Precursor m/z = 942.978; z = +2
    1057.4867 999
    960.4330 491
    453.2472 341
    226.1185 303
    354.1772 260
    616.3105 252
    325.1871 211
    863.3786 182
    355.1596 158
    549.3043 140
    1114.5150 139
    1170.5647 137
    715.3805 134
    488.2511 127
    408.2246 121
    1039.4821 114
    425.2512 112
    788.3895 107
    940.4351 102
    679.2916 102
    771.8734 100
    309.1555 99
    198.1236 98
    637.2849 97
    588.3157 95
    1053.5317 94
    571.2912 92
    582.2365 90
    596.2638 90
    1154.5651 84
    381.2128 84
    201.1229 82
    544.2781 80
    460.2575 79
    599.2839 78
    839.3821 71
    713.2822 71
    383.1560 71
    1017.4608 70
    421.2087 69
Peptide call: [+57.0215]-APQVYVLPPPEEEMTK
Match confidence: 0.75
Fragment matches:
1057.4867	y9
960.4330	y8
453.2472	b4
226.1185	b2
354.1772	b3
616.3105	b5
325.1871	internal-PQV
863.3786	y7
1170.5647	y10
715.3805	b6
488.2511	internal-PQVY
1039.4821	y9-18
425.2512	a4
679.2916	internal-PPPEEE
198.1236	a2
637.2849	y5
588.3157	a5
582.2365	internal-PPEEE
599.2839	b5-17
713.2822	internal-PPEEEM
421.2087	internal-PPPE

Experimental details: Proteins were subjected to digestion with trypsin. The mass spectrometer used was Q Exactive, with HCD as the fragmentation method.